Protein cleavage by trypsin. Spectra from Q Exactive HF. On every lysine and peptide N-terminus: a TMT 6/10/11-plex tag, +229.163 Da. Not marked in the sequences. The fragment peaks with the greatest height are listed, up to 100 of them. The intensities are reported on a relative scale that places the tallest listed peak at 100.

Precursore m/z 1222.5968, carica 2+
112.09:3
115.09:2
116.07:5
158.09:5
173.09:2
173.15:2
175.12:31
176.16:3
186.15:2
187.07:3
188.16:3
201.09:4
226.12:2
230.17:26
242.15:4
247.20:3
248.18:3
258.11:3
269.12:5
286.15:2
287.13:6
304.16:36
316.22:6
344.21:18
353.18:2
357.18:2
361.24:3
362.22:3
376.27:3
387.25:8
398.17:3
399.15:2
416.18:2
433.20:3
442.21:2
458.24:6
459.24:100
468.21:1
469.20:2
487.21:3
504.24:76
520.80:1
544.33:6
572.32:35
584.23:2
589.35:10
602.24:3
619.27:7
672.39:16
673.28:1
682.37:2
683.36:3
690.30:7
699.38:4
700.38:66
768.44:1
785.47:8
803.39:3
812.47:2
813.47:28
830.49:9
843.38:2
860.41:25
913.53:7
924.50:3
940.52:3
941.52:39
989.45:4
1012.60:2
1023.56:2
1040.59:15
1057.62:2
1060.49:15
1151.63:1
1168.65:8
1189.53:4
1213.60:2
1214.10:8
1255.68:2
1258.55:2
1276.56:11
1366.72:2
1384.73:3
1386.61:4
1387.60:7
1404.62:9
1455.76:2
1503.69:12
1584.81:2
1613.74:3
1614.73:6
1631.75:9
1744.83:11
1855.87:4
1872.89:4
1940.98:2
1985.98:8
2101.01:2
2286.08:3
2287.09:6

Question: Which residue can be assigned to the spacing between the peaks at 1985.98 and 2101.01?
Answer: The distance between the peaks is 115.03, which fits the residue mass of aspartate (D), 115.03.

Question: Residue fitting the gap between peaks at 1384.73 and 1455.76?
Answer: Here the gap is 71.03, a match for alanine (A) with its residue mass of 71.04.

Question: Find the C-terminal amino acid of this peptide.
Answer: The residue is arginine (R).

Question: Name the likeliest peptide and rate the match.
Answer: NDLQLQVQSEAEGLADAEER
Reliability: confident

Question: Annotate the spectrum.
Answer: imm(R-NH3) 112.09, y1-NH3 158.09, int(EA-CO) 173.09, y1 175.12, int(EG) 187.07, int(EA) 201.09, intact tag 230.17, int(LQ) 242.15, int(AEG) 258.11, y2-H2O 286.15, y2-NH3 287.13, y2 304.16, a1 316.22, b1 344.21, int(DLQ) 357.18, y3-NH3 416.18, y3 433.20, b2-NH3 442.21, b2 459.24, y4-NH3 487.21, y4 504.24, a3 544.33, b3 572.32, y5-NH3 602.24, y5 619.27, a4 672.39, y6-NH3 673.28, b4-H2O 682.37, b4-NH3 683.36, y6 690.30, b4 700.38, a5 785.47, y7 803.39, b5 813.47, y8-NH3 843.38, y8 860.41, a6 913.53, b6-NH3 924.50, b6 941.52, y9 989.45, a7 1012.60, b7-NH3 1023.56, b7 1040.59, y10 1060.49, b8-NH3 1151.63, b8 1168.65, y11 1189.53, precursor-H2O^2 1213.60, precursor-NH3^2 1214.10, b9 1255.68, y12-H2O 1258.55, y12 1276.56, b10-H2O 1366.72, b10 1384.73, y13-H2O 1386.61, y13-NH3 1387.60, y13 1404.62, b11 1455.76, y14 1503.69, b12 1584.81, y15-H2O 1613.74, y15-NH3 1614.73, y15 1631.75, y16 1744.83, y17-NH3 1855.87, y17 1872.89, b16 1940.98, y18 1985.98, y19 2101.01